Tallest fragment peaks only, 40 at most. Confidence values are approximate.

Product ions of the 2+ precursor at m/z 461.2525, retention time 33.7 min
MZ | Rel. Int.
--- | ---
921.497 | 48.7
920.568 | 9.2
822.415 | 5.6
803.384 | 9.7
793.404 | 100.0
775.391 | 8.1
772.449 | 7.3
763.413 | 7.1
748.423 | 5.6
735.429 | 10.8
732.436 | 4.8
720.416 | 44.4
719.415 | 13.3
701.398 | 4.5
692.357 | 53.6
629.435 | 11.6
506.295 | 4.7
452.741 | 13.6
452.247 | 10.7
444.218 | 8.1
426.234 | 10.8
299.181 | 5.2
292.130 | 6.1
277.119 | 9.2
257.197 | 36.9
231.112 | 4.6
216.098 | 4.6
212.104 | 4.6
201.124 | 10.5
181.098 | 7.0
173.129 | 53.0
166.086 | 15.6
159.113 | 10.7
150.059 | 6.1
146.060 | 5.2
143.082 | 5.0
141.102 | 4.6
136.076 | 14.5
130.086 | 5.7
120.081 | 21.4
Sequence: KTFRPAAM - 99%
Modified residues: none | Error: +0.3 ppm | Intensity explained: 44% | Cleavages seen: 4 of 7 | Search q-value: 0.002 | Measured neutral mass: 920.490 Da
Peak annotations: 150.059 (y1) | 292.130 (y3) | 692.357 (y6) | 793.404 (y7) | 772.449 (b7) | 775.391 (y7-H2O) | 452.247 (prec-H2O^2) | 452.741 (prec-NH3^2) | 921.497 (prec) | 120.081 (immonium F)

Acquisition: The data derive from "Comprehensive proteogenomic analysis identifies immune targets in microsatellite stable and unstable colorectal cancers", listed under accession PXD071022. Biological source: Homo sapiens. Sample conditions: material: primary tumor tissue (colon); clinical group: gastrointestinal stromal tumor; extract: HLA class I peptides (W6/32 immunoprecipitation). Data were acquired on peptides that had not been treated with a protease. Instrument | Orbitrap Ascend.